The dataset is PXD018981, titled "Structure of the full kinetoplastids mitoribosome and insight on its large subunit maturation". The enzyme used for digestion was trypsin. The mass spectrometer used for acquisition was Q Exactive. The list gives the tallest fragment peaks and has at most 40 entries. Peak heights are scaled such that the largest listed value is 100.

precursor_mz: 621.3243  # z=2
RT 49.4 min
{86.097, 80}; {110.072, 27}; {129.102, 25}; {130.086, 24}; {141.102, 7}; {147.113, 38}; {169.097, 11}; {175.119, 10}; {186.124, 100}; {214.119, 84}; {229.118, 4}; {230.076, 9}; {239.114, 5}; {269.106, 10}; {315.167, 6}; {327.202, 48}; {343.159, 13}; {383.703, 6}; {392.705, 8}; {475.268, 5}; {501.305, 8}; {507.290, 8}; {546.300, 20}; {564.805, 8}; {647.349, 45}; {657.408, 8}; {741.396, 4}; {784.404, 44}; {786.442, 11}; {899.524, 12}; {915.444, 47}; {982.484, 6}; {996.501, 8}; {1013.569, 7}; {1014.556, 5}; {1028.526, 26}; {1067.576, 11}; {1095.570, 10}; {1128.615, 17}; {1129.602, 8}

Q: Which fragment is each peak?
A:
y1	175.12
y4	475.27
y5	546.30
y6	647.35
y7	784.40
y7^2	392.71
y8	915.44
y9	1028.53
b2	214.12
b3	327.20
y6-H2O^2	315.17
y7-H2O^2	383.70
a2	186.12
int(HT)	239.11
int(MH)	269.11
imm L/I	86.10
imm H	110.07

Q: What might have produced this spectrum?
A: {"NVLMHTASVNR": "99%"}

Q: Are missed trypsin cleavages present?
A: The peptide contains none.

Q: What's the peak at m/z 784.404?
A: m/z 784.404 = y7; the last 7 residues (HTASVNR), charge 1+.

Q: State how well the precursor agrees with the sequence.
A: The theoretical m/z is 621.3246, which gives an error of -0.5 ppm.